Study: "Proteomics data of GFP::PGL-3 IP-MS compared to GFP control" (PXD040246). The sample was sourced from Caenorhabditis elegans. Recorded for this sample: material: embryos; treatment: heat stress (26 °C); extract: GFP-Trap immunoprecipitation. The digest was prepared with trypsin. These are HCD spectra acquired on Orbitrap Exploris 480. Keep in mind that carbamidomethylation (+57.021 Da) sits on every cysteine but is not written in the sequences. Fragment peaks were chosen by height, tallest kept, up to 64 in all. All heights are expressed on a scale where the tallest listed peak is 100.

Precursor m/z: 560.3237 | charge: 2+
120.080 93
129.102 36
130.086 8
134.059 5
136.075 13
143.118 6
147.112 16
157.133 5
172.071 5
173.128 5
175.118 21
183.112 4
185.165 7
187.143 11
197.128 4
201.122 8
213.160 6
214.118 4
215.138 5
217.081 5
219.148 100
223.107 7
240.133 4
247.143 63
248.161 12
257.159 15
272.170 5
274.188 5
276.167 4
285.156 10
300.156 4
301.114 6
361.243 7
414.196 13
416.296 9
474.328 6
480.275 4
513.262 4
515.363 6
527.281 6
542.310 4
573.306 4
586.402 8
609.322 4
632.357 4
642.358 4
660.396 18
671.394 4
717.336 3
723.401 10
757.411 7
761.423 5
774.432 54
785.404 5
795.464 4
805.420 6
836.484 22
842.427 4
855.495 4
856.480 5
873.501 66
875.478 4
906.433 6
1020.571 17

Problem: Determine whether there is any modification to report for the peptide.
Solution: The answer is no.

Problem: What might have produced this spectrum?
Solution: VFVNGELITK
Confidence: 99%

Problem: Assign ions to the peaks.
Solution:
219.148 → a2
120.080 → imm. F
873.501 → y8
247.143 → b2
774.432 → y7
129.102 → y1-H2O
660.396 → y6
1020.571 → y9
147.112 → y1
414.196 → int(NGEL)
248.161 → y2
187.143 → int(IT-CO)
130.086 → y1-NH3
361.243 → y3
757.411 → y7-NH3
301.114 → int(NGE)
474.328 → y4
215.138 → int(IT)
172.071 → int(NG)
856.480 → y8-NH3
855.495 → y8-H2O
300.156 → int(GEL)
214.118 → int(VN)
197.128 → int(IT-H2O)

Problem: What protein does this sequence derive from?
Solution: Endoplasmic reticulum resident protein 44.2 (erp-44.2, Q17688), residues 107 to 116.

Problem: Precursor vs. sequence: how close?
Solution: theoretical_mz=560.3241; error=-0.6 ppm.

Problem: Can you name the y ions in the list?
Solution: y1, y2, y3, y4, y6, y7, y8 and y9.